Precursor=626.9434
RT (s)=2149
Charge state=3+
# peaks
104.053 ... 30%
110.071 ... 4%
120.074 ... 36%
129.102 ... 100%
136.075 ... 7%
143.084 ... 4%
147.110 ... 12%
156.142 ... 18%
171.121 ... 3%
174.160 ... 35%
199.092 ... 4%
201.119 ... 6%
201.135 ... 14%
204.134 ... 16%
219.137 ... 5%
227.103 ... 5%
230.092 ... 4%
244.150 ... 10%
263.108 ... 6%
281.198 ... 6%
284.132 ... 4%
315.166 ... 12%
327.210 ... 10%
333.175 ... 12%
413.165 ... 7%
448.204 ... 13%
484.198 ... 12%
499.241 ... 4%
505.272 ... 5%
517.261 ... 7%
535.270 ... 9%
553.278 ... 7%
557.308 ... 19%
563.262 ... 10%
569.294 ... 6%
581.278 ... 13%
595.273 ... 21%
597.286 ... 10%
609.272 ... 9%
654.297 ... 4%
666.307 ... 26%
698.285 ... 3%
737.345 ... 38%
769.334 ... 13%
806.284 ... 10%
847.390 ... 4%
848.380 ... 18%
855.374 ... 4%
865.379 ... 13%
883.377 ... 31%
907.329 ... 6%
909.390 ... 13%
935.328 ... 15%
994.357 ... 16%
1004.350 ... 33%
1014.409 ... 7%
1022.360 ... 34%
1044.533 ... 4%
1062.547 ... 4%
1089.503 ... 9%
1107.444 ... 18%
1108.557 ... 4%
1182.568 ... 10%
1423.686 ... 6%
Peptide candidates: {"APEGELGDNMQAAFDEGK": "99%"}
Formula: C78H119N21O31S
Calculated monoisotopic mass: 1877.8102 Da
Precursor error: -0.9 ppm
Share of listed intensity explained: 47%
Bonds covered: 13 of 17
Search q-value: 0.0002
Residues the ladder does not order: A1-E5
Assigned peaks:
imm M 104.05
y1-H2O 129.10
y1 147.11
y2 204.13
y3-H2O 315.17
y3 333.18
int PEGE 413.17
y4 448.20
b5 484.20
a6 569.29
y5 595.27
b6 597.29
b7 654.30
y6 666.31
y7 737.35
b8 769.33
y8-H2O 847.39
y8-NH3 848.38
b9-H2O 865.38
b9 883.38
b10 1014.41

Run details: Enzyme used for proteolysis: trypsin.